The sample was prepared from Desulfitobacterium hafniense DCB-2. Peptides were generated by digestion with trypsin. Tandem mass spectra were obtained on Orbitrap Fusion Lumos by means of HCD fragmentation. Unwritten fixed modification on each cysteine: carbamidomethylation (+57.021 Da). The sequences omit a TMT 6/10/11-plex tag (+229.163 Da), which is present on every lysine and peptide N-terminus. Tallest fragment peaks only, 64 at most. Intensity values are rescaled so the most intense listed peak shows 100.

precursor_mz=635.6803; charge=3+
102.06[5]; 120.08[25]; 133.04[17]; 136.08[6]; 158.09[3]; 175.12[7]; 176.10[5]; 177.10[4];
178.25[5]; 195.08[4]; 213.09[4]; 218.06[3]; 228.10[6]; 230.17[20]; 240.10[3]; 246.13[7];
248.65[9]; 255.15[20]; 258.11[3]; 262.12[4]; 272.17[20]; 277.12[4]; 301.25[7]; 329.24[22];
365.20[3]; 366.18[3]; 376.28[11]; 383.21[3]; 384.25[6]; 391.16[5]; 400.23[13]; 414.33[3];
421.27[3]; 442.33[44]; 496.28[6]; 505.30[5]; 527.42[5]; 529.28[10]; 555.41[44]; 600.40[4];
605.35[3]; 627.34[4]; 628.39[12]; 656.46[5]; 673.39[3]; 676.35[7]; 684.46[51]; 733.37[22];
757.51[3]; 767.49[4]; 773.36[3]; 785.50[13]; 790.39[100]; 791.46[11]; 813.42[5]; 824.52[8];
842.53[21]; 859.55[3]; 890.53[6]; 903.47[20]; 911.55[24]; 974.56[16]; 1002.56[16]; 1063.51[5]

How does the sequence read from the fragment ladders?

The precursor, m/z 635.6803 with charge state 3+, has neutral mass 1904.019 Da.

y series (read from the C-terminus; start 19.018, water plus a proton):
y1 175.12: +156.10 = R
y2 272.17: +97.05 = P
y3 400.23: +128.06 = Q
y4 529.28: +129.05 = E
y5 676.35: +147.07 = F
y6 733.37: +57.02 = G
y7 790.39: +57.02 = G
y8 903.47: +113.08 = L/I
y9 1063.51: +160.04 = C(+57.02)
How far from the last y ion to MH+? 841.52 = a stretch of undetermined residues

Starting from a proton (1.007), the b series reads from the N-terminus:
b1 329.24: +328.23 = V with the terminal +229.16
b2 442.33: +113.09 = L/I
b3 555.41: +113.08 = L/I
b4 684.46: +129.05 = E
b5 785.50: +101.04 = T
b6 842.53: +57.03 = G
b7 1002.56: +160.03 = C(+57.02)

The match is the peptide VLIETGCIGGFEQPR. Its calculated mass is 1904.003 Da. Telling L from I takes more than these masses.

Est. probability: 0.99
Fragment ions: {"y(7)": 790.39, "b(4)": 684.46, "b(2)": 442.33, "b(3)": 555.41, "imm(F)": 120.08, "b(1)": 329.24, "y(6)": 733.37, "b(6)": 842.53, "y(2)-NH3": 255.15, "cleaved tag": 230.17, "y(2)": 272.17, "y(8)": 903.47, "imm(C(cam))": 133.04, "b(7)": 1002.56, "a(7)": 974.56, "y(3)": 400.23, "b(5)": 785.50, "y(4)": 529.28, "b(6)-H2O": 824.52, "y(5)": 676.35, "a(1)": 301.25, "y(1)": 175.12, "GGFE internal": 391.16, "y(9)": 1063.51, "a(3)": 527.42, "a(4)": 656.46, "imm(E)": 102.06, "GGF internal": 262.12, "FE internal": 277.12, "b(5)-H2O": 767.49, "y(1)-NH3": 158.09, "y(3)-NH3": 383.21, "y(7)-NH3": 773.36, "a(2)": 414.33, "GC internal": 218.06, "EQ internal": 258.11, "a(5)": 757.51, "EQ-H2O internal": 240.10}